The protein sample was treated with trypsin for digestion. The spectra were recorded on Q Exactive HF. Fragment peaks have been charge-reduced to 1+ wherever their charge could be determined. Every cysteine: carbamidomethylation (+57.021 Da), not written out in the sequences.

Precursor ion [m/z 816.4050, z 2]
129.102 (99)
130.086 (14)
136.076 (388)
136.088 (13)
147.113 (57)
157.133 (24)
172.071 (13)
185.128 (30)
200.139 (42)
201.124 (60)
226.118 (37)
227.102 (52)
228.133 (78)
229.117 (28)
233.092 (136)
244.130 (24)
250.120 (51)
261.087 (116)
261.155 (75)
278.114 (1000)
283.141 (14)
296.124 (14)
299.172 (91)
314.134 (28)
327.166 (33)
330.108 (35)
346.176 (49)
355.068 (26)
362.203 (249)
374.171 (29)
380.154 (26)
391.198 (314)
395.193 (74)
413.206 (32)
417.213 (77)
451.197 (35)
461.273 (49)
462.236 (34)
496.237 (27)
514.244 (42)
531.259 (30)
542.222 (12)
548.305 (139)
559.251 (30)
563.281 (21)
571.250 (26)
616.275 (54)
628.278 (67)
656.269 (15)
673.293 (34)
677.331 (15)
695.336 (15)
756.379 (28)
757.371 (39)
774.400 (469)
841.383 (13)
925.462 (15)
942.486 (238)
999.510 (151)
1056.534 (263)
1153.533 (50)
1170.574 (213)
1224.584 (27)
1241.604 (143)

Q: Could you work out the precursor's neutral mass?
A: 1630.795 Da, from (m/z − 1.00728) × 2.

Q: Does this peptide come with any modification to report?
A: None.

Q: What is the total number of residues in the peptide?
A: Its length is 16 residues.

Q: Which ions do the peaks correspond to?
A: 147.11 [y1 +K]; 261.16 [y2 +N]; 362.20 [y3 +T]; 461.27 [y4 +V]; 548.31 [y5 +S]; 774.40 [y7 +PE]; 942.49 [y9 +PA]; 999.51 [y10 +G]; 1056.53 [y11 +G]; 1170.57 [y12 +N]; 1241.60 [y13 +A]; 278.11 [b2 +YN]; 391.20 [b3 +L]; 462.24 [b4 +A]; 129.10 [y1-H2O]; 130.09 [y1-NH3]; 244.13 [y2-NH3]; 757.37 [y7-NH3]; 925.46 [y9-NH3]; 1224.58 [y13-NH3]; 261.09 [b2-NH3]; 374.17 [b3-NH3]; 559.25 [b5-NH3]; 616.28 [b6-NH3]; 673.29 [b7-NH3]; 841.38 [b9-NH3]; 1153.53 [b12-H2O]; 250.12 [a2]; 157.13 [int LA-CO]; 172.07 [int NG]; 185.13 [int LA]; 200.14 [int NL-CO]; 201.12 [int VT]; 226.12 [int GPA]; 227.10 [int PE]; 228.13 [int NL]; 283.14 [int GGPA]; 296.12 [int PES-H2O]; 299.17 [int NLA]; 314.13 [int PES]; 395.19 [int PAPE]; 413.21 [int PESV]; 136.08 [imm Y]

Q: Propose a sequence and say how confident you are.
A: YNLANGGPAPESVTNK
Match probability: 99%
Alternatives: none